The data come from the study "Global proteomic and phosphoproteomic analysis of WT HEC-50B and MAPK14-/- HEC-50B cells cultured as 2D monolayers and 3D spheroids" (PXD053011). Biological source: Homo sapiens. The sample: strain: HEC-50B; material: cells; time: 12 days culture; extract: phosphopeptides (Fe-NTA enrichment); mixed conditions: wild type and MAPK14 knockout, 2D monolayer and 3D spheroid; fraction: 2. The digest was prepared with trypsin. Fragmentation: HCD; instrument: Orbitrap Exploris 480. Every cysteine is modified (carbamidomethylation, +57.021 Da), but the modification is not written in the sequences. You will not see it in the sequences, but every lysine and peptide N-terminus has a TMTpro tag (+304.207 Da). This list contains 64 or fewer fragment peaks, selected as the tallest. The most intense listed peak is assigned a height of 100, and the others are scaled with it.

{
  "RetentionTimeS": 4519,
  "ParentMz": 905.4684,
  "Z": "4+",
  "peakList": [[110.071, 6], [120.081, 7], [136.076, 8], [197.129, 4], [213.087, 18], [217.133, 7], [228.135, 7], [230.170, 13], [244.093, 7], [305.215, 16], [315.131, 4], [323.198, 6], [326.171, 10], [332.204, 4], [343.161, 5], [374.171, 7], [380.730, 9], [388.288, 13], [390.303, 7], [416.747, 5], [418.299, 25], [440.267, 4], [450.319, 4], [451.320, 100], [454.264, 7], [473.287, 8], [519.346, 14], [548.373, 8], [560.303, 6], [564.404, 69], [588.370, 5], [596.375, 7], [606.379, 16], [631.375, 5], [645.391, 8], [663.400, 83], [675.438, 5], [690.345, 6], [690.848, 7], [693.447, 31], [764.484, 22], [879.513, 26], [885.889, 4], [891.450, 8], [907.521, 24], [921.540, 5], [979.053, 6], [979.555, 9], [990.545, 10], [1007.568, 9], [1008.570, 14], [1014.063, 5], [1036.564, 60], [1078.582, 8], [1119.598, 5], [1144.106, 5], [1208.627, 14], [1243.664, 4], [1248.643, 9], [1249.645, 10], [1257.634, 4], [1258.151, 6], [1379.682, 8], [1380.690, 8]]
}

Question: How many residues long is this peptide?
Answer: A total of 23 residues.

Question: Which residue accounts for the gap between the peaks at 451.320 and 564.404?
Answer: The interval measures 113.084 and matches leucine or isoleucine (L/I), residue mass 113.084.

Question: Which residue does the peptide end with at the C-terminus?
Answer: That is lysine (K).

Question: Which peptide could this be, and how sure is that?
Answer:
- ITSGPFEPDLYKS(+79.97)EMEVQDAELK 95%

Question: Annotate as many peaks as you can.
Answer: 120.081 imm. F, 136.076 imm. Y, 213.087 internal PD, 228.135 internal VQ, 244.093 internal QD, 305.215 cleaved tag, 315.131 internal QDA, 326.171 internal PDL, 343.161 internal VQD, 374.171 internal PFE, 390.303 a1, 418.299 b1, 451.320 y1, 519.346 b2, 564.404 y2, 588.370 b3-H2O, 596.375 internal YK, 606.379 b3, 645.391 b4-H2O, 663.400 b4, 675.438 y3-H2O, 693.447 y3, 764.484 y4, 879.513 y5, 907.521 b6, 921.540 internal PDLYK, 979.053 b12++, 979.555 b12++ isotope, 990.545 y6-NH3, 1007.568 y6, 1008.570 a7, 1036.564 b7, 1248.643 b9, 1249.645 b9 isotope